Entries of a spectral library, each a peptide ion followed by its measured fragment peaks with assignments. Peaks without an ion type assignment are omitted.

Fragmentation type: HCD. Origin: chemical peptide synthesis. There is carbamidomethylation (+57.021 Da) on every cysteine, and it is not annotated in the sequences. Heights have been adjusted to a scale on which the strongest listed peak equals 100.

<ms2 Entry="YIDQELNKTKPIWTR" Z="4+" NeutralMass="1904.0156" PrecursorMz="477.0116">
<mz_values>136.076 215.139 243.134 249.160 277.155 336.695 401.216 462.244 505.287 543.630 572.336 581.323 628.881 672.383 693.398 814.943</mz_values>
<intensity_values>29.5 11.6 17.3 32.8 7.5 9.1 4.9 4.0 4.9 100.0 4.1 34.9 3.3 10.0 8.2 3.6</intensity_values>
<label>"imm(Y)" "int EL-CO" "int EL" "a2+" "b2+" "y5++" "int IWT" "y3+" "y12+++" "y13+++" "y9++" "y14+++" "y10++" "y5+" "y11++" "y13++"</label>
</ms2>
Conf.: 0.99